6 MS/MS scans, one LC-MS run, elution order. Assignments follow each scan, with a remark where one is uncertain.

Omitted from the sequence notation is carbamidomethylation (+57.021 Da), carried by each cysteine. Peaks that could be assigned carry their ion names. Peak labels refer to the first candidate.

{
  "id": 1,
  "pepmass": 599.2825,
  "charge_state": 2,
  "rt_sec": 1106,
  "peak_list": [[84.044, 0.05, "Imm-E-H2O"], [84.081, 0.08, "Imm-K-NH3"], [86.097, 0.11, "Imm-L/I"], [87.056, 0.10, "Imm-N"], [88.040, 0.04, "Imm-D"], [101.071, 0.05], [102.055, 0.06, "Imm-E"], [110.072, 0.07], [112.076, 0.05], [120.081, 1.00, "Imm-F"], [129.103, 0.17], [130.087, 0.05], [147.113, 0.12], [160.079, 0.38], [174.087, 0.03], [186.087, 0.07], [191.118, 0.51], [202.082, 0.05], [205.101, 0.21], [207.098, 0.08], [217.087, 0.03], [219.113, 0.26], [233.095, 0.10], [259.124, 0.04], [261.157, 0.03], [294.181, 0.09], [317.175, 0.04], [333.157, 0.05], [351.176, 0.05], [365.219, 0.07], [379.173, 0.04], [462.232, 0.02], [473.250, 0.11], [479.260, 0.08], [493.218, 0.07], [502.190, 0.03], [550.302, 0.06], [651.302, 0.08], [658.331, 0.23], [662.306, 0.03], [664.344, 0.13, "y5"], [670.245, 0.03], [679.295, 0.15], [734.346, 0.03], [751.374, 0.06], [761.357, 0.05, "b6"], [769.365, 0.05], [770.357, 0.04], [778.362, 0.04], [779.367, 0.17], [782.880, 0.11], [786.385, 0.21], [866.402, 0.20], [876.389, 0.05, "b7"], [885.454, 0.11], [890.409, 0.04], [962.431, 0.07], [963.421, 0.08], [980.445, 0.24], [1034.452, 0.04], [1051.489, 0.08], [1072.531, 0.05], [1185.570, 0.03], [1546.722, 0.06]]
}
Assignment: KM[+15.9949]EEINDFR (prob. 25%)
Another precursor seems to contribute: MTPSGHNWVQGQGSGPR (3+), giving b2 233.10, y5 473.25, y7 658.33, y8 786.39, y9 885.45, y11 1185.57

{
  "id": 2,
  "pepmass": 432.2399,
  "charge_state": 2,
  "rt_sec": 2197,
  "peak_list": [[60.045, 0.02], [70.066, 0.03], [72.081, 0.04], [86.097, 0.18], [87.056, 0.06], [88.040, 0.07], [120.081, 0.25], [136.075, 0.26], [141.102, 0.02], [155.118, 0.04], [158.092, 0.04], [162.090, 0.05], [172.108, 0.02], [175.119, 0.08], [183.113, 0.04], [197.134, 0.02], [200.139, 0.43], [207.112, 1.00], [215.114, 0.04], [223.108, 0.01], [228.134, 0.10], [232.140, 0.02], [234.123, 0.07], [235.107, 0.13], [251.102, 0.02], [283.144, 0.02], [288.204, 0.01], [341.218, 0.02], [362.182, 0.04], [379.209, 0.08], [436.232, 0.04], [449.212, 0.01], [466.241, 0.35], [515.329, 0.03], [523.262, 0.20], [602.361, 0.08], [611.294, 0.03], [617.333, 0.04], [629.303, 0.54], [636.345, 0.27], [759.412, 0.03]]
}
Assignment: unknown

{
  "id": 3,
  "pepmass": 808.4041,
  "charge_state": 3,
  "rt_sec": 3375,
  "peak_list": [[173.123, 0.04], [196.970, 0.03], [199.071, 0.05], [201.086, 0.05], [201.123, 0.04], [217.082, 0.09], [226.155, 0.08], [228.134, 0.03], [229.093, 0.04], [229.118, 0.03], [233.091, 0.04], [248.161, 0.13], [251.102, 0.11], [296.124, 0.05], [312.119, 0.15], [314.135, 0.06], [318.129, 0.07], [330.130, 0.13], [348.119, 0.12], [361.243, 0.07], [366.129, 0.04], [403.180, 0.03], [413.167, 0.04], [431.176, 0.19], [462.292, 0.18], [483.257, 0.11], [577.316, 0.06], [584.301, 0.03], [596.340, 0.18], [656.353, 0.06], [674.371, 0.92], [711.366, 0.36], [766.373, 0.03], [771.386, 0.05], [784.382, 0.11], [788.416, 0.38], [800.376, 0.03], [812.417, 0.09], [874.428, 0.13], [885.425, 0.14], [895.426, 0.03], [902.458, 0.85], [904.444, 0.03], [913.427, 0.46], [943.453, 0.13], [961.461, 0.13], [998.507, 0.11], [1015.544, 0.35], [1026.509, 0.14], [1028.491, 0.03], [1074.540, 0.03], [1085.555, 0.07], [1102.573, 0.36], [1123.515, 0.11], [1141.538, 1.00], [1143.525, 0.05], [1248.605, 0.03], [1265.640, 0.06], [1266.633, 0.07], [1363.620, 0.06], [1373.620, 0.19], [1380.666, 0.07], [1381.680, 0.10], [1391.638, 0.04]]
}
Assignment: none found

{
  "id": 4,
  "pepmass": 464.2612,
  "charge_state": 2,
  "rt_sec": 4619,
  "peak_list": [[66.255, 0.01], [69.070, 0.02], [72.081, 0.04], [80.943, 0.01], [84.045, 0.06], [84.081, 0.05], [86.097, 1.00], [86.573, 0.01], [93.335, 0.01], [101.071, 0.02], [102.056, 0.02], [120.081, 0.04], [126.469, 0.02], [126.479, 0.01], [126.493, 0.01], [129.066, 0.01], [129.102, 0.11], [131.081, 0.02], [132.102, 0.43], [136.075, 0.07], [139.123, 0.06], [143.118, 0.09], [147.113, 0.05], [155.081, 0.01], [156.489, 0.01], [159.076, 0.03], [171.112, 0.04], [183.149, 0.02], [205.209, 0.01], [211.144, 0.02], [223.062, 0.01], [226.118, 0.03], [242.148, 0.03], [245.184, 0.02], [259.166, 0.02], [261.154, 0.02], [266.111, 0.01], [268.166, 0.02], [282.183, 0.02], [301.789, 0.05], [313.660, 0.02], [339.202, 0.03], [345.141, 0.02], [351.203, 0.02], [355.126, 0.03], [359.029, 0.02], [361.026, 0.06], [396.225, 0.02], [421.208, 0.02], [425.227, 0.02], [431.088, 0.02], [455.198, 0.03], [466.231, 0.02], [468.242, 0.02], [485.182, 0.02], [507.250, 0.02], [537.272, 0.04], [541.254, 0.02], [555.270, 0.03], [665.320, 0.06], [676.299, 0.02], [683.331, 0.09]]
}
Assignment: not identified

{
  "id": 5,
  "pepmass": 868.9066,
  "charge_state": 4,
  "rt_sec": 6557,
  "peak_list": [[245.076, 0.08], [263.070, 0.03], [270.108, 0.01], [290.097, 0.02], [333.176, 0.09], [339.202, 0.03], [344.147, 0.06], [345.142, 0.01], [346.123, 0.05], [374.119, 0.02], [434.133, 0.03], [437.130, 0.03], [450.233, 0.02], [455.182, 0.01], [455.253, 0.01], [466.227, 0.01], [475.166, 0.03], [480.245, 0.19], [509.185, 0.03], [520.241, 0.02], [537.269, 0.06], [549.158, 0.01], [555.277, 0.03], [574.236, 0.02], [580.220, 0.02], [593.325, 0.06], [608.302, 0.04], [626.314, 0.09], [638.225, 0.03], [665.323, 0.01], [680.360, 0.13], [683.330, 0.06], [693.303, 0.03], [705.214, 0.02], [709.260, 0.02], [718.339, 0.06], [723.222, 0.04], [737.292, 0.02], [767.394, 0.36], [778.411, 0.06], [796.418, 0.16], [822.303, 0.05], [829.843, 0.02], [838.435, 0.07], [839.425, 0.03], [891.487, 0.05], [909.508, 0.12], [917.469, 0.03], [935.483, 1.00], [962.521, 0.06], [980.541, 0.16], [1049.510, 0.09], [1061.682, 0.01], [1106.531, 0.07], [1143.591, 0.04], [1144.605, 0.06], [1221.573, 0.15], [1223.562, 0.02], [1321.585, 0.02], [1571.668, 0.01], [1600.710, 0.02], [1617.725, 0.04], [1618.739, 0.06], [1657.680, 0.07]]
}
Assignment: unassigned
Several fragments fit a peptide of similar m/z: ASEGPLAGILAYTEDEVVSSDM[+15.9949]NGNPASSIFDAK (4+), giving y3 333.18, b4 345.14, y4 480.25, b6 555.28, y5 593.33, b7 626.31, y6 680.36, y7 767.39, b9 796.42, y8 838.44, b10 909.51, y9 935.48, b11 980.54

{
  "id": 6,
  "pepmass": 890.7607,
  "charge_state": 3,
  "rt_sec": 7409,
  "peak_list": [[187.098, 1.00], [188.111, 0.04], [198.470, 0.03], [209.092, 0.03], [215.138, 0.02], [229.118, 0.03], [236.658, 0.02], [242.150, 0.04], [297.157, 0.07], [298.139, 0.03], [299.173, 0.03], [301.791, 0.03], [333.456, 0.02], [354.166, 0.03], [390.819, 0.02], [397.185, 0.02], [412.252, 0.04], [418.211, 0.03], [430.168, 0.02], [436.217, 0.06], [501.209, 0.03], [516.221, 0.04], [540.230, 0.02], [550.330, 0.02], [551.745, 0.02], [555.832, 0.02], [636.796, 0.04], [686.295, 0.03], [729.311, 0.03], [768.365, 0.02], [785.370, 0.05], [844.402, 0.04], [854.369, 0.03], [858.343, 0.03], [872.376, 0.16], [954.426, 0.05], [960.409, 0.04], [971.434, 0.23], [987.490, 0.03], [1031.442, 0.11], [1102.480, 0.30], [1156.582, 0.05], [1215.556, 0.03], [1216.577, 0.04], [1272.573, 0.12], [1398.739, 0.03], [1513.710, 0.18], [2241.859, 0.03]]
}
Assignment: not identified

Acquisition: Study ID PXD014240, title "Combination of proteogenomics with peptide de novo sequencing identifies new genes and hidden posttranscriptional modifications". In terms of species, the sample is from Sordaria macrospora. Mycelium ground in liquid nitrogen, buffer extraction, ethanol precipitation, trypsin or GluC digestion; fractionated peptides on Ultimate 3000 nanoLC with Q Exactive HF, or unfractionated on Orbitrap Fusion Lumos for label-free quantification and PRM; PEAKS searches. The sample: strain: R19027 (wild type); genotype: wild type; genome: PRJNA391581; material: mycelium; time: 7 days; medium: BMM liquid medium; method: trypsin digestion, pH 8. Protease used: trypsin.